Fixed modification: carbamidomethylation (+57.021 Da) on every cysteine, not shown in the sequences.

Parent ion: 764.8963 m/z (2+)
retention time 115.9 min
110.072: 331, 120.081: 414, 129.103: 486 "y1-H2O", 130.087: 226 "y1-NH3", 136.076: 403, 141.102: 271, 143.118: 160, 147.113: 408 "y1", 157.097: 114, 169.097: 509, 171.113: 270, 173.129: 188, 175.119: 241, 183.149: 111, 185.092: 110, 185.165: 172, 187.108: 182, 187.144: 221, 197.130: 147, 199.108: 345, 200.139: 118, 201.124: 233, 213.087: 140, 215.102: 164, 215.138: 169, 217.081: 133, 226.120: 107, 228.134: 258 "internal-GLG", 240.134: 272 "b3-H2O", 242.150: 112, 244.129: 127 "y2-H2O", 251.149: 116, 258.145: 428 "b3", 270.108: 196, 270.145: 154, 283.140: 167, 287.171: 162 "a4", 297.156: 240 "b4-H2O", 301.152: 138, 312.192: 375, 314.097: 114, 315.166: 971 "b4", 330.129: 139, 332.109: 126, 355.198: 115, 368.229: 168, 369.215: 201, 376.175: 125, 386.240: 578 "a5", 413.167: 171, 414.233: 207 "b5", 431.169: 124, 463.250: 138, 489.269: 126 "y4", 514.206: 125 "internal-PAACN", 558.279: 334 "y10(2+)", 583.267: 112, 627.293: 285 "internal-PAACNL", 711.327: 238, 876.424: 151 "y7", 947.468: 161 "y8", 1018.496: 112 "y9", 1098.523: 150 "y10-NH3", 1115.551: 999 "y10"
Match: SGLGVPAACNLLNDK
Estimated probability: 99%
Modified residues: only the fixed ones
Chemical formula: C64H109N19O22S
Calculated mass: 1527.7715 Da
Precursor mass error: +4.3 ppm
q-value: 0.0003
Taxon: Caenorhabditis elegans

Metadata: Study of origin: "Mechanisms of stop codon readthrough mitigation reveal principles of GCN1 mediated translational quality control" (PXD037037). Species listed for the study: Caenorhabditis elegans and Homo sapiens. The proteins were cleaved with trypsin. These are HCD spectra acquired on Q Exactive HF.